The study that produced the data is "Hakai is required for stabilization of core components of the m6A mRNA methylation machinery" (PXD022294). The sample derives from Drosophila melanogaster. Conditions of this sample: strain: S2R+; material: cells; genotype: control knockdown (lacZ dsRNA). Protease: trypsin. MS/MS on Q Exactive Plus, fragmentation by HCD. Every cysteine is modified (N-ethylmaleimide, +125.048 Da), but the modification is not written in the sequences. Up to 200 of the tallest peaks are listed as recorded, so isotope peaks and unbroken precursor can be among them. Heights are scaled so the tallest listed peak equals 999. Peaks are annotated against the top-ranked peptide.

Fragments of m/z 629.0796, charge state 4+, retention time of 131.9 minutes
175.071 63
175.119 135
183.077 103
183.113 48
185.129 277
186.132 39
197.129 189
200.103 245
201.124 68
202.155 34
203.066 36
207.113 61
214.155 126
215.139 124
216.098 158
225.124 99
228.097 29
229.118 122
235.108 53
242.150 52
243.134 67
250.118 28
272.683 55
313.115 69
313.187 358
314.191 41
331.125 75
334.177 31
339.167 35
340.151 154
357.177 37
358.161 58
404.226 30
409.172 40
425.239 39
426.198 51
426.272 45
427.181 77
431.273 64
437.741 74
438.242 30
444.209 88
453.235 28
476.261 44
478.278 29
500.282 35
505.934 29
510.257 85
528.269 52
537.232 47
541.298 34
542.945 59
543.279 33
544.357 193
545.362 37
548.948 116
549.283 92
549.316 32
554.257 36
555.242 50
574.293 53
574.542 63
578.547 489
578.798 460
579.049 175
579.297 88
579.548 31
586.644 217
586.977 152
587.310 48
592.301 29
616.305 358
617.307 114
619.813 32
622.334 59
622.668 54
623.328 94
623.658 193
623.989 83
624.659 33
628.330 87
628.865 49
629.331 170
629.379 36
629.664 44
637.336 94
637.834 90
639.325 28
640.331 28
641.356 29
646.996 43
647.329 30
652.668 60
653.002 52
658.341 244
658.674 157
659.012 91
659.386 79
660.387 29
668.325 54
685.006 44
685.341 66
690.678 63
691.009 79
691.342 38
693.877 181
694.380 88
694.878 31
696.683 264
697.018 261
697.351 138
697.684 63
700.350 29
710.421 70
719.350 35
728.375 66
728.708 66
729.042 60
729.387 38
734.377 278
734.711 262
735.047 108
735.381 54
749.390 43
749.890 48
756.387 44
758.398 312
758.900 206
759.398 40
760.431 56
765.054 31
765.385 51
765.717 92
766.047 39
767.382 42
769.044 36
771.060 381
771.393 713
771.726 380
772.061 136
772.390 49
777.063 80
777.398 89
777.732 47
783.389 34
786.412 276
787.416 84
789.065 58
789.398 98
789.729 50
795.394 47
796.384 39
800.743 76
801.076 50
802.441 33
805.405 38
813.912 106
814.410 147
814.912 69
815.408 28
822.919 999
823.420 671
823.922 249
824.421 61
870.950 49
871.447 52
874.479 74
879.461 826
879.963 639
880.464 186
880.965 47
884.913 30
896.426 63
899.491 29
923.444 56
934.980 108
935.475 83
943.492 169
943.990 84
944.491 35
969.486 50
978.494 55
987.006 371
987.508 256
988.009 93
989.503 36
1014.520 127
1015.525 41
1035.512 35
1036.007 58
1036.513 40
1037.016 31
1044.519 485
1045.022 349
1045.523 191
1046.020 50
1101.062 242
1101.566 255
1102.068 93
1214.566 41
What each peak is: int DS-CO at 175.071; y(1) at 175.119; b(2) at 185.129; b(2) isotope at 186.132; int AQ at 200.103; int LD-CO at 201.124; int DS at 203.066; int QL-CO at 214.155; int SQ at 216.098; int LD at 229.118; int QL at 242.150; y(4)++ at 272.683; int DSQ-H2O at 313.115; b(3) at 313.187; b(3) isotope at 314.191; int DSQ at 331.125; int QLD at 357.177; b(4) at 426.272; y(3) at 431.273; y(7)++ at 437.741; y(7)++ isotope at 438.242; int QLDS at 444.209; y(12)+++ at 505.934; b(5) at 541.298; y(4) at 544.357; y(4) isotope at 545.362; y(13)+++ at 548.948; y(13)+++ isotope at 549.283; y(14)+++ at 586.644; y(14)+++ isotope at 586.977; y(14)+++ 2nd isotope at 587.310; y(10)++ at 637.336; y(10)++ isotope at 637.834; y(16)+++ at 658.341; y(16)+++ isotope at 658.674; y(16)+++ 2nd isotope at 659.012; y(5) at 659.386; y(5) isotope at 660.387; y(11)++ at 693.877; y(11)++ isotope at 694.380; y(11)++ 2nd isotope at 694.878; y(17)+++ at 696.683; y(17)+++ isotope at 697.018; y(17)+++ 2nd isotope at 697.351; y(17)+++ 3rd isotope at 697.684; y(18)+++ at 734.377; y(18)+++ isotope at 734.711; y(18)+++ 2nd isotope at 735.047; y(18)+++ 3rd isotope at 735.381; y(12)-H2O++ at 749.390; y(12)-NH3++ at 749.890; b(7) at 756.387; y(12)++ at 758.398; y(12)++ isotope at 758.900; y(12)++ 2nd isotope at 759.398; y(6) at 760.431; y(19)+++ at 777.063; y(19)+++ isotope at 777.398; y(19)+++ 2nd isotope at 777.732; y(20)+++ at 800.743; y(20)+++ isotope at 801.076; y(13)-H2O++ at 813.912; y(13)-NH3++ at 814.410; y(13)-NH3++ isotope at 814.912; y(13)-NH3++ 2nd isotope at 815.408; y(13)++ at 822.919; y(13)++ isotope at 823.420; y(13)++ 2nd isotope at 823.922; y(13)++ 3rd isotope at 824.421; y(14)-NH3++ at 870.950; y(14)-NH3++ isotope at 871.447; y(7) at 874.479; y(14)++ at 879.461; y(14)++ isotope at 879.963; y(14)++ 2nd isotope at 880.464; y(14)++ 3rd isotope at 880.965; y(15)-NH3++ at 934.980; y(15)-NH3++ isotope at 935.475; y(15)++ at 943.492; y(15)++ isotope at 943.990; y(15)++ 2nd isotope at 944.491; y(16)-NH3++ at 978.494; y(16)++ at 987.006; y(16)++ isotope at 987.508; y(16)++ 2nd isotope at 988.009; y(8) at 989.503; y(17)-H2O++ at 1035.512; y(17)-NH3++ at 1036.007; y(17)-NH3++ isotope at 1036.513; y(17)-NH3++ 2nd isotope at 1037.016; y(17)++ at 1044.519; y(17)++ isotope at 1045.022; y(17)++ 2nd isotope at 1045.523; y(17)++ 3rd isotope at 1046.020; y(18)++ at 1101.062; y(18)++ isotope at 1101.566; y(18)++ 2nd isotope at 1102.068
Top hit: LAQLDSQIEELRQDNTDLQKR
Conf.: very strong, 99%
Modified residues: none
Formula: C104H177N33O39
Calculated mass: 2512.2881 Da
Precursor error: +0.5 ppm
Backbone bonds with an ion: 18 of 20
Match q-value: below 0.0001
Precursor neutral mass: 2512.289 Da
Order taken from the database: R12-Q13, Q19-K20
Likely co-fragmented peptide: EIDIGIPDATGR, charge 2, m/z 628.83; its peaks: b(2) at 243.134; b(3) at 358.161; y(4) at 404.226; b(5) at 528.269; y(6) at 616.305; y(7) at 729.387; y(8) at 786.412; y(9) at 899.491; y(10) at 1014.520